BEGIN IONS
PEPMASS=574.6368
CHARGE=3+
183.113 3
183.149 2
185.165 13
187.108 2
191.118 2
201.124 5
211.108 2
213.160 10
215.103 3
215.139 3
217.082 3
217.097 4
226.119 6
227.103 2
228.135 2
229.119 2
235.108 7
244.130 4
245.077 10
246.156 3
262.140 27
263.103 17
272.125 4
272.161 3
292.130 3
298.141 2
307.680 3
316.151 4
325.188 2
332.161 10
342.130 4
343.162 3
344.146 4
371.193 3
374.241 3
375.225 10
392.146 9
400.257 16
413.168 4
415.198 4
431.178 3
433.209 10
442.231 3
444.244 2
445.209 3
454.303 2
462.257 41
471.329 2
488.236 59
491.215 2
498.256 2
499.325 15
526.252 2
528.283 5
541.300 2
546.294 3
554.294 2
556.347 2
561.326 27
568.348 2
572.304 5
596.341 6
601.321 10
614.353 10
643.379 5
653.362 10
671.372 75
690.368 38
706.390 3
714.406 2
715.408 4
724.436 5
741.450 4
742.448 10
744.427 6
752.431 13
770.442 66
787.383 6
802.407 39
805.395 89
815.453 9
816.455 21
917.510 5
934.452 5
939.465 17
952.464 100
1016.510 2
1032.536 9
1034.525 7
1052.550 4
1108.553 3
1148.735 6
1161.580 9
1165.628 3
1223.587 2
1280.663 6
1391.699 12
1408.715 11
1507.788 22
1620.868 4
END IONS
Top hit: KTAVVDGVFDEVSLDK [99%]
Source protein: Peroxiredoxin TSA1 (TSA1, P34760)
Protein positions: 14-29
Neutral mass: 1720.889 Da
Order taken from the database: K1-T2, A3-V4, D15-K16
Fragment annotation:
- int(SL-H2O), 183.11
- int(VS), 187.11
- int(SL), 201.12
- int(EV-H2O), 211.11
- int(VD), 215.10
- int(DE-CO), 217.08
- int(EV), 229.12
- int(FD-CO), 235.11
- y2-H2O, 244.13
- int(DE), 245.08
- y2, 262.14
- int(FD), 263.10
- int(VDG), 272.13
- y5-H2O(2+), 272.16
- int(EVS-H2O), 298.14
- b6(2+), 307.68
- int(EVS), 316.15
- int(DEV), 344.15
- int(VVDG), 371.19
- y3, 375.23
- int(FDE), 392.15
- b4, 400.26
- int(DEVS), 431.18
- y4-H2O, 444.24
- y4, 462.26
- a5, 471.33
- int(VFDE), 491.22
- y14(3+), 498.26
- b5, 499.33
- y5, 561.33
- b6-H2O, 596.34
- b6, 614.35
- a7, 643.38
- b7-H2O, 653.36
- b7, 671.37
- y6, 690.37
- a8, 742.45
- b8-H2O, 752.43
- b8, 770.44
- y7-H2O, 787.38
- y7, 805.40
- b9, 917.51
- y8-H2O, 934.45
- y8, 952.46
- b10, 1032.54
- y10, 1108.55
- b11, 1161.58
- y11, 1223.59

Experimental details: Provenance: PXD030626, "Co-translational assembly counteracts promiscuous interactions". Species of origin: Saccharomyces cerevisiae. Strep-Tactin affinity pull-down eluates reduced (TCEP), alkylated (IAA), S-trap tryptic digestion, OASIS desalting; nano-LC C18 (50 cm) 90 min gradient, data-dependent HCD on Orbitrap Fusion Lumos. Recorded for this sample: material: affinity pull-down eluate. Enzyme: trypsin. The data come from Orbitrap Fusion Lumos. Charge deconvolution was applied to those fragments whose charge was readable.